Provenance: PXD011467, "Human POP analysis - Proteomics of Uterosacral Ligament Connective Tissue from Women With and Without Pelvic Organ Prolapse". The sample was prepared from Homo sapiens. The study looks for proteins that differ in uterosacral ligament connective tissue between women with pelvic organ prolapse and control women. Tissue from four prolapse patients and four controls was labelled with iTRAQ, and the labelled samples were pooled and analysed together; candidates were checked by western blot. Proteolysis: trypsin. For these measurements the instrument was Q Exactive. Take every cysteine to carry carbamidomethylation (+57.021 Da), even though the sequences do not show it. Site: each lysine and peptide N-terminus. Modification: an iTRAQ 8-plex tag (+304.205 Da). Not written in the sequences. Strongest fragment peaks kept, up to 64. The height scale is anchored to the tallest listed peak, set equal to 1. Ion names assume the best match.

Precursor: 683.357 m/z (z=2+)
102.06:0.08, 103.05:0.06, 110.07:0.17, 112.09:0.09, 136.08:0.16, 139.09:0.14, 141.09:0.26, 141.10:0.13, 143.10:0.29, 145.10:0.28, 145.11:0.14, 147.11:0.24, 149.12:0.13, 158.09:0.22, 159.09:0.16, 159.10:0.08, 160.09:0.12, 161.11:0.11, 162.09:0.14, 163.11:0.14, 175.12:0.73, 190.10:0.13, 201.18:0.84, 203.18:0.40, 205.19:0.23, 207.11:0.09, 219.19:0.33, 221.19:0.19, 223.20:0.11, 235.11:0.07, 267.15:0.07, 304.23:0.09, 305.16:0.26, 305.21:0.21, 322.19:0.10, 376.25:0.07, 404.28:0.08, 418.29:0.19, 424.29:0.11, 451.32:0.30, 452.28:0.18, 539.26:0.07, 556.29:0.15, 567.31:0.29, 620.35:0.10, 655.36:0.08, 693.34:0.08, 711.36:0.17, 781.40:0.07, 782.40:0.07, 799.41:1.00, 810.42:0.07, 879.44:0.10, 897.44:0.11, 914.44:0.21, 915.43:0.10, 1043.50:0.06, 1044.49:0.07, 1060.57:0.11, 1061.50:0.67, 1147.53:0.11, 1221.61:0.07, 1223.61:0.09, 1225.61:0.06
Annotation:
175.12 y1
322.19 y2
556.29 y4
655.36 y5
799.41 y7
914.44 y8
452.28 b1
567.31 b2
711.36 b4
810.42 b5
158.09 y1-NH3
305.16 y2-NH3
539.26 y4-NH3
781.40 y7-H2O
693.34 b4-H2O
879.44 b6-H2O
424.29 a1
112.09 imm R-NH3
Leading candidate: FN[Deamidated]GSVSFFR [very high]
Calculated monoisotopic mass: 1364.7032 Da | Bonds covered: 6 of 8 | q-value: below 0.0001 | Source protein: Microfibril-associated glycoprotein 4 (MFAP4, P55083) | Residues the ladder does not order: G3-S4, S6-F7